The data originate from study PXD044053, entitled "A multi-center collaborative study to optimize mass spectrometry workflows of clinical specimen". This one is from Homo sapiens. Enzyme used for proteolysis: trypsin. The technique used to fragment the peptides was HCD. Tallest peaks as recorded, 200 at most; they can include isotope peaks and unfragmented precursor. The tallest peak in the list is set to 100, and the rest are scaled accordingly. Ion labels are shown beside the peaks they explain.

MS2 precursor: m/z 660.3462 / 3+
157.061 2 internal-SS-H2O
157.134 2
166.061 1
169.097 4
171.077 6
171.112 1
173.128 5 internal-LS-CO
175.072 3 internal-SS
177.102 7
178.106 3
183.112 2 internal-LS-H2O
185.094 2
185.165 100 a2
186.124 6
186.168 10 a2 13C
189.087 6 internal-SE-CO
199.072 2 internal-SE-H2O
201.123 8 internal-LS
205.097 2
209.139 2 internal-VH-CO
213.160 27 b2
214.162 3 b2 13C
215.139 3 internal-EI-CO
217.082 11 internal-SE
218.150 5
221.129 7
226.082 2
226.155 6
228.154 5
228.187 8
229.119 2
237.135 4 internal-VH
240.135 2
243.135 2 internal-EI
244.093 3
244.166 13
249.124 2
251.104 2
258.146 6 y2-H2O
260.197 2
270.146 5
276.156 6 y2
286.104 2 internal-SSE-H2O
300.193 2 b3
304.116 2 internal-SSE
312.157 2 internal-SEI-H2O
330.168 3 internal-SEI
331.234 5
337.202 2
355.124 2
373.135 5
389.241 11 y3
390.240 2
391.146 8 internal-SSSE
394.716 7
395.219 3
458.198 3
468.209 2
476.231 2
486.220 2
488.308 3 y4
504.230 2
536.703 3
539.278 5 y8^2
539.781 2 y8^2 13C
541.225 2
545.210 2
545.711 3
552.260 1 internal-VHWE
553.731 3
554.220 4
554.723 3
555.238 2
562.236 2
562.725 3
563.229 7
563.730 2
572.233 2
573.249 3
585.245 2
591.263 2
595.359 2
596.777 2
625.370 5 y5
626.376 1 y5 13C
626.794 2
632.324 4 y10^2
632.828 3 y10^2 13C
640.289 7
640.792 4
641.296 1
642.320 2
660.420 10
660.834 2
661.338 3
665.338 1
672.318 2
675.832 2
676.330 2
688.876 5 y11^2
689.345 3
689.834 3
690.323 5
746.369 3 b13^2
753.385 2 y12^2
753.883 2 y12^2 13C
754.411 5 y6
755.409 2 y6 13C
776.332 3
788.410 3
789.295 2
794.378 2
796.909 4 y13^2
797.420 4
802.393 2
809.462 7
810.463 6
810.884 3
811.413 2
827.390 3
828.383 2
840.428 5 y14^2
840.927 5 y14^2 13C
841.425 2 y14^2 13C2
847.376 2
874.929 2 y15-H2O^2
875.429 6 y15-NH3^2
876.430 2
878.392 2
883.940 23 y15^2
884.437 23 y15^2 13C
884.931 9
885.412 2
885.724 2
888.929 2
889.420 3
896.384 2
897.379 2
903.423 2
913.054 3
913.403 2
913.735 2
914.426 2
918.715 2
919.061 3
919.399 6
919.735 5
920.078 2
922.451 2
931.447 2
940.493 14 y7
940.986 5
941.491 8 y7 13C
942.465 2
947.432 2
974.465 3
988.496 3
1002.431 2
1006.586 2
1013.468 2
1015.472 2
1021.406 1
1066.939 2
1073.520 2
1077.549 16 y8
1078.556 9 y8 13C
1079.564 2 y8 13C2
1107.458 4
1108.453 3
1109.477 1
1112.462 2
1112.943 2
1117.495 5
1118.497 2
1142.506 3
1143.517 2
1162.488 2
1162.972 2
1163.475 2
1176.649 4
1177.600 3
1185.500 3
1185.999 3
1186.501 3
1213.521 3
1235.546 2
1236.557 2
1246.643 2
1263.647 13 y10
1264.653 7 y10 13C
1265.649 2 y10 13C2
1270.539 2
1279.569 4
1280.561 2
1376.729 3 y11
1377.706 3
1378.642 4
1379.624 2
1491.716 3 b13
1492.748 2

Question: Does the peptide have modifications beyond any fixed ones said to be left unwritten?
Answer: Modifications to report: none.

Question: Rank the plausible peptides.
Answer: VLSSSEISVHWEHVLEK
Confidence: 99%

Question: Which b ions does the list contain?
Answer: b2, b3 and b13.

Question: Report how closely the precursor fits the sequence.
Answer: The m/z calculates to 660.3459, so the error is +0.4 ppm.